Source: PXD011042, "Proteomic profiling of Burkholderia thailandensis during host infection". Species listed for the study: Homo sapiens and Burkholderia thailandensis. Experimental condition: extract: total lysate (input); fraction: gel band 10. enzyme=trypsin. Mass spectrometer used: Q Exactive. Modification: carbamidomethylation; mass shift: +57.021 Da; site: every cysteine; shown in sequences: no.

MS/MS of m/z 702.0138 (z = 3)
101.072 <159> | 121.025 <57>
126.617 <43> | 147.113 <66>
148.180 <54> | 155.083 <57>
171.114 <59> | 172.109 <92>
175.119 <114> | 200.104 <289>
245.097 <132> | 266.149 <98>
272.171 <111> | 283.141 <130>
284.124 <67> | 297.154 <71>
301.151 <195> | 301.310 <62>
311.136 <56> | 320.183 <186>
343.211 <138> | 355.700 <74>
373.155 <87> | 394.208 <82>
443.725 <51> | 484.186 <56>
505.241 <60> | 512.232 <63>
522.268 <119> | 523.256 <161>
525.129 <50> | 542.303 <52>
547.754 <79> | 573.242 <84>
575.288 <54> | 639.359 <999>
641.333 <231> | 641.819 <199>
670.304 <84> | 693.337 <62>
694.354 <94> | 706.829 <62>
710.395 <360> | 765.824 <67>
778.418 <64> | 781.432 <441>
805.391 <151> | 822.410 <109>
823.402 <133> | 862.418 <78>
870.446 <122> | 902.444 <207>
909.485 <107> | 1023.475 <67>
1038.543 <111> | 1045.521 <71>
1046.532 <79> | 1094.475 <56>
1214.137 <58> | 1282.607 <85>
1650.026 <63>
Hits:
1. QATPPAQQPM(+15.99)Q(+0.98)QAAPAQAPR | 0.90
2. QATPPAQQPM(+15.99)QQ(+0.98)AAPAQAPR | 0.05
These differ only in where the modification sits.
Modified residues: oxidation on M10 and deamidation on Q11 | Formula: C88H142N28O30S | Theoretical neutral mass: 2103.0167 Da | Share of listed intensity explained: 69% | Bonds covered: 14 of 19 | From protein: Tim44-like domain protein (C7S16_2918, A0AAW9CUZ7) | Protein positions: 62-81 | Organism: Burkholderia thailandensis | Precursor neutral mass: 2103.020 Da | Residues whose order the peaks leave open: Q1-A2, A6-Q7, P9-M10, A16-Q17
Peak labels, assuming the first: 101.072 (a1), 172.109 (y3++), 175.119 (y1), 200.104 (b2), 245.097 (int(PM(+15.99))), 266.149 (int(PPA)), 272.171 (y2), 283.141 (b3-H2O), 284.124 (b3-NH3), 297.154 (int(PAQ)), 301.151 (b3), 320.183 (y6++), 343.211 (y3), 355.700 (y7++), 373.155 (int(QPM(+15.99))), 394.208 (int(PPAQ)), 522.268 (int(PPAQQ)), 542.303 (y5), 639.359 (y6), 641.819 (y12++), 694.354 (b7), 710.395 (y7), 781.432 (y8), 805.391 (y15++), 822.410 (b8), 870.446 (y17-CH4SO++), 902.444 (y17++), 909.485 (y9), 1038.543 (y10), 1282.607 (y12)